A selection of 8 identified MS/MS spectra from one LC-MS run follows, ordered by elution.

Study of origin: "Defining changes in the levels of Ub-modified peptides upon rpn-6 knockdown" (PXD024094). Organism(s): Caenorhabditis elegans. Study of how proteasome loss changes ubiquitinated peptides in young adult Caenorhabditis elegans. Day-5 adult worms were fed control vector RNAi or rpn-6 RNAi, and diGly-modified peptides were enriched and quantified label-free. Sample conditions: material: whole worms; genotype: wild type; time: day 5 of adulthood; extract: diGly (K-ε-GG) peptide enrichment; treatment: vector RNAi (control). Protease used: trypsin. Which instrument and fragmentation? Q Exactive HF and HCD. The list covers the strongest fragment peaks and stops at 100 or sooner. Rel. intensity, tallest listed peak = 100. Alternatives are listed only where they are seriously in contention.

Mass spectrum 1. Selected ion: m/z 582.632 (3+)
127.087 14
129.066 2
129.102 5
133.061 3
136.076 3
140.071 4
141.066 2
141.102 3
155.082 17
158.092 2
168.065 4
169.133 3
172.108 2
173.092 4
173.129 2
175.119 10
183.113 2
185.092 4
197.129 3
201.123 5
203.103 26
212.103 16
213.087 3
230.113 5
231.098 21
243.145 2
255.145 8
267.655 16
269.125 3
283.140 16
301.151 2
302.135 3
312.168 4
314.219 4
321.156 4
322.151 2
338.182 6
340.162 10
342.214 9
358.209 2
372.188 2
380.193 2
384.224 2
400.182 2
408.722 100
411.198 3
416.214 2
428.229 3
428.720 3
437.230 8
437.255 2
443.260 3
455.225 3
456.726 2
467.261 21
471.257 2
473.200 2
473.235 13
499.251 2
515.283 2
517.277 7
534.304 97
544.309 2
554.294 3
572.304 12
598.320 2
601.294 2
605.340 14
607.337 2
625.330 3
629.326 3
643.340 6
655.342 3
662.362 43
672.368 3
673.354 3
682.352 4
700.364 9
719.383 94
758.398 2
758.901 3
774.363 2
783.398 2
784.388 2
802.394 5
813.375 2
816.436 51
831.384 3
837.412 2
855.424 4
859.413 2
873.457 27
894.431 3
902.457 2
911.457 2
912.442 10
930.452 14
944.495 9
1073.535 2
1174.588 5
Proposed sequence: TEK[+114.0429]VTEAGPGGAPVYR, probability 99%
Assigned peaks:
408.722	y8^2
534.304	y4
719.383	y7
816.436	y8
662.362	y6
873.457	y9
203.103	a2
231.098	b2
155.082	GP internal
283.140	AGPG internal
267.655	y4^2
212.103	GPG internal
605.340	y5
930.452	b8
127.087	GP-28 internal
473.235	b3
572.304	b4
175.119	y1
912.442	b8-18
944.495	y10
342.214	K[+114.0429]V internal
437.230	y9^2
517.277	y4-17
338.182	y2
1174.588	y12
802.394	b6
201.123	VT internal
321.156	y2-17
314.219	K[+114.0429]V-28 internal
855.424	b7-18
673.354	b5
554.294	b4-18
213.087	b2-18
136.076	immonium Y
197.129	PV internal
443.260	K[+114.0429]VT internal
428.720	y9-17^2
169.133	PV-28 internal
455.225	b3-18
302.135	TEA internal
269.125	GPGG internal
655.342	b5-18
758.901	y14^2 iso1
784.388	b6-18
437.255	y3
173.129	VT-28 internal
544.309	a4
183.113	VT-18 internal
471.257	EK[+114.0429]V internal
129.066	AG internal
372.188	EK[+114.0429] internal
1073.535	y11
902.457	a8
758.398	y14^2
456.726	b8-18^2
380.193	PGGAP internal
158.092	y1-17

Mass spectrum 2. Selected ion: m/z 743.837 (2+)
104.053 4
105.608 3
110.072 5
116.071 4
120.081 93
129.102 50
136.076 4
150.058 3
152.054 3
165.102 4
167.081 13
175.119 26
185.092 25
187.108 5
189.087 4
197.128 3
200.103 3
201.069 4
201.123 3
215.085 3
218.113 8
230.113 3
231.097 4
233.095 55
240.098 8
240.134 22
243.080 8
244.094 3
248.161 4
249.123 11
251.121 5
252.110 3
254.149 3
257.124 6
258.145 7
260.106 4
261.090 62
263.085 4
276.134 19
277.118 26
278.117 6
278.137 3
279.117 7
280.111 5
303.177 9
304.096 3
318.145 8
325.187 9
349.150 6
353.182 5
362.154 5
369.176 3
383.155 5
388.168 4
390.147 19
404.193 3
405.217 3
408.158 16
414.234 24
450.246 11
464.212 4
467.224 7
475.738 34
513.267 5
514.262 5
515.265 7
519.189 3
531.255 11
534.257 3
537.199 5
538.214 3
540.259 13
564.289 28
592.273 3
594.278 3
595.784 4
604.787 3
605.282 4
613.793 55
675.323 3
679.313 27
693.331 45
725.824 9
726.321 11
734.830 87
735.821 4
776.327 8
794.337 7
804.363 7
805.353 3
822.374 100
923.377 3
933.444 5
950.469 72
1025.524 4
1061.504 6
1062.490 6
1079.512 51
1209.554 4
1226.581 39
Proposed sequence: EMFEKEENFQR, probability 99%
Assigned peaks:
822.374	y6
120.081	immonium F
734.830	p-18^2
950.469	y7
261.090	b2
233.095	a2
613.793	y9^2
1079.512	y8
693.331	y5
1226.581	y9
475.738	y7^2
564.289	y4
679.313	y10^2
277.118	FE internal
175.119	y1
240.134	EK-18 internal
276.134	FQ internal
390.147	b3-18
408.158	b3
540.259	y8^2
249.123	FE-28 internal
531.255	y8-18^2
450.246	y3
303.177	y2
243.080	b2-18
776.327	b6-18
794.337	b6
804.363	y6-18
467.224	y7-17^2
279.117	MF internal
258.145	EK internal
1061.504	y8-18
1062.490	y8-17
251.121	MF-28 internal
537.199	b4
933.444	y7-17
605.282	y9-17^2
1209.554	y9-17
104.053	immonium M
923.377	b7
534.257	FEKE internal
675.323	y5-18
604.787	y9-18^2
805.353	y6-17
519.189	b4-18
244.094	EN internal
405.217	FEK internal

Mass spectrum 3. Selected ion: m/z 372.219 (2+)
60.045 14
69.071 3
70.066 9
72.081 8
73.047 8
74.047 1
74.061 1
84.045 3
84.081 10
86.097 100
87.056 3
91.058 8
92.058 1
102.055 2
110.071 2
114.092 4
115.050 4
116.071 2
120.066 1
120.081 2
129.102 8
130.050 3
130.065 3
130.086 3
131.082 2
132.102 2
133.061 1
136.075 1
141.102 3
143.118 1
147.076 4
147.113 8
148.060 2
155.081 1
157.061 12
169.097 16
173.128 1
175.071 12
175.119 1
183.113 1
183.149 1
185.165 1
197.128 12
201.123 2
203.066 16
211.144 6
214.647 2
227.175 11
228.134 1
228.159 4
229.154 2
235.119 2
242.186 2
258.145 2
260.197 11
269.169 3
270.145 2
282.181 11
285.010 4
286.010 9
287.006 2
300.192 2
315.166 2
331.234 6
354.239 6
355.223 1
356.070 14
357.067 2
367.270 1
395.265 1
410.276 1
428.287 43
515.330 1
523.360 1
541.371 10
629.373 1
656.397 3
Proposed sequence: SDIPALK, probability 99%
Assigned peaks:
86.097	immonium L/I
428.287	y4
203.066	b2
169.097	PA internal
60.045	a1
175.071	a2
282.181	IPA internal
260.197	y2
84.081	immonium K-17
541.371	y5
70.066	immonium P
129.102	y1-18
147.113	y1
211.144	IP internal
331.234	y3
130.086	y1-17
141.102	PA-28 internal
656.397	y6
214.647	y4^2
242.186	y2-18
395.265	IPAL internal
410.276	y4-18
183.149	IP-28 internal

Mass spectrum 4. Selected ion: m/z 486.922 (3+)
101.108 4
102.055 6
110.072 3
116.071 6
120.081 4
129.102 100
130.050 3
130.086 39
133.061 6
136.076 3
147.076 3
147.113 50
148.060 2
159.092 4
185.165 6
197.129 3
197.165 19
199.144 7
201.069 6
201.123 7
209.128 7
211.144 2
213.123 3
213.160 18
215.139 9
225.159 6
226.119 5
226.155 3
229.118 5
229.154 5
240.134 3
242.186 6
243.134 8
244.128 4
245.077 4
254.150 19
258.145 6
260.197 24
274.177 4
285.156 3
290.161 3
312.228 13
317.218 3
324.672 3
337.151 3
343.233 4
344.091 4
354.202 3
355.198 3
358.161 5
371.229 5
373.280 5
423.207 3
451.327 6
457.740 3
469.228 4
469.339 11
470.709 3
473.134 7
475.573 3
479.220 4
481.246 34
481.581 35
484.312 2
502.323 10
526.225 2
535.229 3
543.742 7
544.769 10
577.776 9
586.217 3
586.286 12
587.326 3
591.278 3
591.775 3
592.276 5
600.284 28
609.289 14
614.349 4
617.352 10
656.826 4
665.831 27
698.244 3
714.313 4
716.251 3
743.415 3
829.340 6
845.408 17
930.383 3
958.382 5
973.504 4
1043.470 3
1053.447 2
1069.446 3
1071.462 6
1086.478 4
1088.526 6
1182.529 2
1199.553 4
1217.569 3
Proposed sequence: KIEDKC[+125.0477]DEILK, probability 99%
Assigned peaks:
129.102	y1-18
147.113	y1
130.086	y1-17
481.581	p-17^3 iso1
481.246	p-17^3
600.284	b9^2
665.831	y10^2
260.197	y2
845.408	y6
609.289	y9^2
617.352	y5
544.769	y8^2
502.323	y4
215.139	IE-28 internal
243.134	IE internal
543.742	b8^2
473.134	C[+125.0477]DE internal
242.186	b2
1088.526	y8
102.055	immonium E
225.159	b2-17
358.161	IED internal
371.229	b3
373.280	y3
479.220	b7^2
343.233	a3
1086.478	b8
344.091	C[+125.0477]D internal
101.108	a1
973.504	y7
1199.553	b9
614.349	b5
244.128	DK internal
469.228	b4-17
656.826	b10^2
245.077	ED internal
1069.446	b8-17
535.229	b8-17^2
423.207	y6^2
591.775	b9-17^2
586.217	C[+125.0477]DEI internal
470.709	b7-17^2
1217.569	y9
354.202	b3-17
591.278	b9-18^2
1182.529	b9-17
484.312	y4-18

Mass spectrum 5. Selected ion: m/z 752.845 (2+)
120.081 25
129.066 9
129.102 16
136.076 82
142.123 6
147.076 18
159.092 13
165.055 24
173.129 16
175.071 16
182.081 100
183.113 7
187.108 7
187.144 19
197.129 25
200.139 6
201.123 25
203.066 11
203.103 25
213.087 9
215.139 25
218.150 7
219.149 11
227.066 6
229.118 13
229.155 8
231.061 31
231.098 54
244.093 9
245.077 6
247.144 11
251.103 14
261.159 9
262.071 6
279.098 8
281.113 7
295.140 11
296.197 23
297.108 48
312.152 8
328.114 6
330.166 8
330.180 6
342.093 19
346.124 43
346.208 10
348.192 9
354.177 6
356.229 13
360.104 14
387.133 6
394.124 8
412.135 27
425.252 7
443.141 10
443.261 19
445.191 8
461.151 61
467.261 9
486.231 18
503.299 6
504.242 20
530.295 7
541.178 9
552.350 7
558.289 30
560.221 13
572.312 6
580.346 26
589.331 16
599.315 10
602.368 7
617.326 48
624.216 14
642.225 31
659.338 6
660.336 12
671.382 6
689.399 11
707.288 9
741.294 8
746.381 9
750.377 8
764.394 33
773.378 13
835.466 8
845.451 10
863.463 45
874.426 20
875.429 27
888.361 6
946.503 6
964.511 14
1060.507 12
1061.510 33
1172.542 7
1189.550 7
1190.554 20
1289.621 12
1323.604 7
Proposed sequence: SSSK[+114.0429]IFVTEDDY, probability 99%
Assigned peaks:
182.081	y1
136.076	immonium Y
461.151	TEDD internal
617.326	b5
297.108	y2
863.463	b7
346.124	TED internal
764.394	b6
642.225	y5
412.135	y3
120.081	immonium F
504.242	b4
342.093	EDD-18 internal
443.261	SK[+114.0429]I internal
147.076	a2
486.231	b4-18
175.071	b2
589.331	a5
624.216	y5-18
360.104	EDD internal
964.511	b8
599.315	b5-18
845.451	b7-18
541.178	y4
746.381	b6-18
244.093	b3-18
348.192	FVT internal
741.294	y6
835.466	a7
330.166	VTE internal
279.098	y2-18
445.191	VTED internal
394.124	y3-18
1323.604	b11
530.295	SSK[+114.0429]I internal
425.252	SK[+114.0429]I-18 internal
602.368	K[+114.0429]IFV internal
888.361	y7
503.299	K[+114.0429]IF internal
328.114	TED-18 internal
330.180	FVT-18 internal
946.503	b8-18

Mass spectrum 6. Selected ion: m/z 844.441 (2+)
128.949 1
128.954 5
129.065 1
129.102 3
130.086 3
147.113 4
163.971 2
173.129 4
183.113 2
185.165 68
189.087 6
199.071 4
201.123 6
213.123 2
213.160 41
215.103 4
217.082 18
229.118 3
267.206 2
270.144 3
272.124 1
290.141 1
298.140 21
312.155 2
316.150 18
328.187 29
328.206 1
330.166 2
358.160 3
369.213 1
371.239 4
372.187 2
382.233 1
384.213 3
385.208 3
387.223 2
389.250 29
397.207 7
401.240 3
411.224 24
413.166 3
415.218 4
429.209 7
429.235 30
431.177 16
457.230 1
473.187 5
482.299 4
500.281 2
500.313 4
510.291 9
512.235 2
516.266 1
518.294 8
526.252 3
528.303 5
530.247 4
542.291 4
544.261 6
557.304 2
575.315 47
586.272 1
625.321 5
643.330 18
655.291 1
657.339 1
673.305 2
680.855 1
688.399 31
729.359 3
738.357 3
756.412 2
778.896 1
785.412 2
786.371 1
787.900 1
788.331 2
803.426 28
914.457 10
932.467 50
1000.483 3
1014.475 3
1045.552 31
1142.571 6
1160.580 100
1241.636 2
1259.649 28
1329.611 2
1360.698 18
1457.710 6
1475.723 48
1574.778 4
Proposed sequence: IVDTVDIEDIGEK[+114.0429]K, probability 99%
Assigned peaks:
1160.580	y9
185.165	a2
932.467	y7
1475.723	y12
575.315	y4
213.160	b2
1045.552	y8
688.399	y5
429.235	b4
328.187	b3
389.250	y2
1259.649	y10
803.426	y6
411.224	b4-18
298.140	VDT-18 internal
316.150	VDT internal
217.082	DT internal
643.330	b6
1360.698	y11
431.177	DTVD internal
914.457	y7-18
510.291	b5-18
518.294	y3
429.209	GEK[+114.0429] internal
1457.710	y12-18
201.123	TV internal
189.087	DT-28 internal
1142.571	y9-18
528.303	b5
625.321	b6-18
473.187	DIED internal
415.218	VDTV internal
147.113	y1
542.291	IGEK[+114.0429] internal
215.103	VD internal
173.129	TV-28 internal
1574.778	y13
371.239	y2-18
199.071	DT-18 internal
401.240	a4
130.086	y1-17
358.160	DIE internal
229.118	DI internal
1000.483	b9
729.359	y12-18^2
129.102	y1-18
756.412	b7
557.304	y4-18
183.113	TV-18 internal
500.281	y3-18
785.412	y6-18
372.187	EK[+114.0429] internal
1241.636	y10-18
457.230	VDIE internal
787.900	y13^2
680.855	y11^2
778.896	y13-18^2

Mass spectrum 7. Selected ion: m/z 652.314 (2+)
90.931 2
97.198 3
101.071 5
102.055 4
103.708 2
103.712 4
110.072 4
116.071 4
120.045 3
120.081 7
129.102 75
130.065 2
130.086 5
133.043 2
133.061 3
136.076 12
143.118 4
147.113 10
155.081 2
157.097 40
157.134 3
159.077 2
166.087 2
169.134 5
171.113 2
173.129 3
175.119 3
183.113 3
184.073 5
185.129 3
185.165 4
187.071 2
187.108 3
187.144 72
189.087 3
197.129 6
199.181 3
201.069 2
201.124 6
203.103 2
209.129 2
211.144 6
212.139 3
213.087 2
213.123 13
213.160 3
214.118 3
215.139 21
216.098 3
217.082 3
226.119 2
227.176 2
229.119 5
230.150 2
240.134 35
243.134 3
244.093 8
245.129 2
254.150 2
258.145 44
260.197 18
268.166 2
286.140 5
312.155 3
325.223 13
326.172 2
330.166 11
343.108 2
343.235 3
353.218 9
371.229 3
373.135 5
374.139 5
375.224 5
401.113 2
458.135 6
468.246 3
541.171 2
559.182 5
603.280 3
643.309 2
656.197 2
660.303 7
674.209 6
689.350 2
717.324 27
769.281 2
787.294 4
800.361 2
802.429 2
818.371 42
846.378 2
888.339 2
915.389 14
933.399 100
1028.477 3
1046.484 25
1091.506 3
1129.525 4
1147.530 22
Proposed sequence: GVTIDTGGC[+125.0477]DLK, probability 99%
Assigned peaks:
933.399	y8
129.102	a2
187.144	TI-28 internal
258.145	b3
818.371	y7
157.097	b2
240.134	b3-18
717.324	y6
1046.484	y9
1147.530	y10
215.139	TI internal
260.197	y2
915.389	y8-18
330.166	TID internal
147.113	y1
353.218	b4-18
660.303	y5
458.135	GGC[+125.0477]D internal
201.124	VT internal
197.129	TI-18 internal
375.224	y3
130.086	y1-17
229.119	ID internal
1129.525	y10-18
603.280	y4
217.082	DT internal
1028.477	y9-18
371.229	b4
343.235	a4
189.087	DT-28 internal
173.129	VT-28 internal
216.098	TGG internal
468.246	b5-18
183.113	VT-18 internal
312.155	TID-18 internal
643.309	p-18^2
401.113	GC[+125.0477]D internal
343.108	GGC[+125.0477] internal
159.077	TG internal
800.361	y7-18
230.150	a3

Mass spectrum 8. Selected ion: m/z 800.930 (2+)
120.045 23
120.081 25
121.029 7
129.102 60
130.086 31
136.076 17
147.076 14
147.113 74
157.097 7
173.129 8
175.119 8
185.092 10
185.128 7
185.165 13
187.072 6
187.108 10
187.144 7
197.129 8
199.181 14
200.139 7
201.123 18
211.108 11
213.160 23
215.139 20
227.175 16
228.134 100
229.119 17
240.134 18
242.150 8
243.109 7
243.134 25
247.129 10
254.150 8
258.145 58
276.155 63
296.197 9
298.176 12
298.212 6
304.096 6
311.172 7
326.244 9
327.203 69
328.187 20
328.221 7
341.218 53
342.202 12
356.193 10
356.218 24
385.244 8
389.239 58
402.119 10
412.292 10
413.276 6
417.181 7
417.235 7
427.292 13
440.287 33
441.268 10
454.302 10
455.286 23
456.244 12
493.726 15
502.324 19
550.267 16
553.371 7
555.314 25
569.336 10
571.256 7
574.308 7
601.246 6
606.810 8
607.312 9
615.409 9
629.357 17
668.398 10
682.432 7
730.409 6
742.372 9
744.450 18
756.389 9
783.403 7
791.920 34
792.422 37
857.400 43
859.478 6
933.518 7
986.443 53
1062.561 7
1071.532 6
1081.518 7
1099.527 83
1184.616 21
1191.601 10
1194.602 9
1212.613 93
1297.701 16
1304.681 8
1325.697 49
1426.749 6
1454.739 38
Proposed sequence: EVDRLEDELLLEK, probability 99%
Assigned peaks:
1212.613	b10
1099.527	b9
147.113	y1
276.155	y2
129.102	y1-18
389.239	y3
258.145	y2-18
986.443	b8
1325.697	b11
857.400	b7
1454.739	b12
792.422	p-18^2 iso1
791.920	p-18^2
130.086	y1-17
243.134	LE internal
356.218	ELL internal
1184.616	a10
215.139	LE-28 internal
502.324	y4
744.450	y6
201.123	a2
229.119	b2
629.357	y10^2
1297.701	a11
227.175	LL internal
550.267	b9^2
493.726	b8^2
199.181	LL-28 internal
211.108	b2-18
742.372	b6
607.312	b10^2 iso1
615.409	y5
1194.602	b10-18
606.810	b10^2
1081.518	b9-18
859.478	y7
1426.749	a12
1071.532	a9